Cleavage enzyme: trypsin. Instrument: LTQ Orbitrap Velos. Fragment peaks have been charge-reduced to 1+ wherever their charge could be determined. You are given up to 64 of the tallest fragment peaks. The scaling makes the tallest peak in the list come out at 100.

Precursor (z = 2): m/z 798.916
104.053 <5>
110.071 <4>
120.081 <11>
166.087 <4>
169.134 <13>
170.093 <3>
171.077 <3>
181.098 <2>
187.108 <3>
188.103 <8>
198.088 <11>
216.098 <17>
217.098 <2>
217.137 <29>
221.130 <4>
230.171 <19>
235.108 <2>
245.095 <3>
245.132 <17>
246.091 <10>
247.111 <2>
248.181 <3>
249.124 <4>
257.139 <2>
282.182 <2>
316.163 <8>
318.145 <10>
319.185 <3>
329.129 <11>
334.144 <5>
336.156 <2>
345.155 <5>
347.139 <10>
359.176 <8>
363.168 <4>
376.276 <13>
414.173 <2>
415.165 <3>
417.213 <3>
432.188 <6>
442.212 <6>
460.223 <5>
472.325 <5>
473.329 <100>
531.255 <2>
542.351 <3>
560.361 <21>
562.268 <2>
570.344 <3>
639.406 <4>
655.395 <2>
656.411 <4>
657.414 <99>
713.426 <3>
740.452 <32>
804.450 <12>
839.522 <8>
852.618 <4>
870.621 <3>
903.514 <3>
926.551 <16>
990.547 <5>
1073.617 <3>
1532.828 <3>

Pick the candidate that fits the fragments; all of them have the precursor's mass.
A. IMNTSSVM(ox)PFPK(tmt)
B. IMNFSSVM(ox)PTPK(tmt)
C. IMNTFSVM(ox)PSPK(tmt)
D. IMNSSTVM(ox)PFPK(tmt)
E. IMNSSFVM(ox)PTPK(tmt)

C, namely IMNTFSVM(ox)PSPK(tmt). How many b and y ions does each candidate match? 5 for A, 4 for B, 10 for C, 4 for D and 4 for E.

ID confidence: 99%
Annotation: [(376.276, "y1"), (473.329, "y2"), (560.361, "y3"), (657.414, "y4"), (804.450, "y5"), (903.514, "y6"), (990.547, "y7"), (245.132, "b2"), (359.176, "b3"), (460.223, "b4"), (542.351, "y3-H2O"), (639.406, "y4-H2O"), (740.452, "y5-CH4SO"), (839.522, "y6-CH4SO"), (926.551, "y7-CH4SO"), (1073.617, "y8-CH4SO"), (442.212, "b4-H2O"), (217.137, "a2"), (187.108, "SV internal"), (188.103, "NT-CO internal"), (198.088, "NT-H2O internal"), (216.098, "NT internal"), (217.098, "FS-H2O internal"), (221.130, "TF-CO internal"), (235.108, "FS internal"), (245.095, "M(ox)P internal"), (246.091, "MN internal"), (247.111, "VM(ox) internal"), (249.124, "TF internal"), (318.145, "TFS-H2O internal"), (329.129, "MNT-H2O internal"), (334.144, "SVM(ox) internal"), (336.156, "TFS internal"), (345.155, "NTF-H2O internal"), (347.139, "MNT internal"), (363.168, "NTF internal"), (104.053, "M immonium"), (120.081, "F immonium"), (230.171, "cleaved tag")]